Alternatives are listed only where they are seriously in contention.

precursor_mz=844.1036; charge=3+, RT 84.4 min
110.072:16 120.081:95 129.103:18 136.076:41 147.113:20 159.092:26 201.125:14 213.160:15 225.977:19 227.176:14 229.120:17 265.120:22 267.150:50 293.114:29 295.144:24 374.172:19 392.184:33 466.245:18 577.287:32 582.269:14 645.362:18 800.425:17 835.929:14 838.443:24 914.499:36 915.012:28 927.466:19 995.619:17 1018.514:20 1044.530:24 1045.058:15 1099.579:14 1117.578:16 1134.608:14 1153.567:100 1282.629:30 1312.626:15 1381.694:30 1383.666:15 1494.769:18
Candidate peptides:
- EYVLPSFSILVEPEANYISFGR, probability 0.90
Theoretical neutral mass: 2529.2791 Da; Mass error: +3.9 ppm; Matched intensity: 57%; Cleavages seen: 8 of 21; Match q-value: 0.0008; Measured neutral mass: 2529.289 Da
Labelled peaks: [(466.25, "y4"), (927.47, "y8"), (1153.57, "y10"), (577.29, "y10^2"), (1282.63, "y11"), (1381.69, "y12"), (1494.77, "y13"), (293.11, "b2"), (392.18, "b3"), (374.17, "b3-H2O"), (1018.51, "b9-H2O"), (265.12, "a2"), (201.13, "SI internal"), (213.16, "VL internal"), (227.18, "IL internal"), (229.12, "VE internal"), (645.36, "PSFSIL internal"), (120.08, "imm. F"), (136.08, "imm. Y")]

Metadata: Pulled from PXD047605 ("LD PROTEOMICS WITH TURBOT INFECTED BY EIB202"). Derived from Scophthalmus maximus. Cleaved with trypsin. Run on Q Exactive HF, fragmented with HCD.